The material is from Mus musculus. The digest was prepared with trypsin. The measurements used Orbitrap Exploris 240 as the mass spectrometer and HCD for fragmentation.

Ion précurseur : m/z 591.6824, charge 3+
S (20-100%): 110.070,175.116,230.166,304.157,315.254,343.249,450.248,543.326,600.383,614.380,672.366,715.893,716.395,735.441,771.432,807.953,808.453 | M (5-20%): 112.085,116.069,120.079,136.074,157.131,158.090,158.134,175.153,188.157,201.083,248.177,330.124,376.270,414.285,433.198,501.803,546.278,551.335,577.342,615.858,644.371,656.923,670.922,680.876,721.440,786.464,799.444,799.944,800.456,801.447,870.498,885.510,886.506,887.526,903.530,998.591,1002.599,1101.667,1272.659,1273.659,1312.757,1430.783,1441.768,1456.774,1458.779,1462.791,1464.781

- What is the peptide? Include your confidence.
  [+229.1629]-IAEEVVK[+229.1629]IEER, almost certain

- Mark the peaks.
  175.116 is y1, 304.157 is y2, 433.198 is y3, 546.278 is y4, 903.530 is y5, 1002.599 is y6, 501.803 is y6++, 1101.667 is y7, 551.335 is y7++, 615.858 is y8++, 1430.783 is y10, 715.893 is y10++, 343.249 is b1, 414.285 is b2, 543.326 is b3, 672.366 is b4, 771.432 is b5, 870.498 is b6, 614.380 is b7++, 670.922 is b8++, 735.441 is b9++, 158.090 is y1-NH3, 886.506 is y5-NH3, 315.254 is a1, 644.371 is a4, 201.083 is AE internal, 330.124 is AEE internal, 600.383 is K[+229.1629]IE internal, 112.085 is imm R-NH3, 230.166 is whole tag, 716.395 is y10++ 13C

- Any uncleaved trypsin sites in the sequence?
  The peptide has 1, after K7.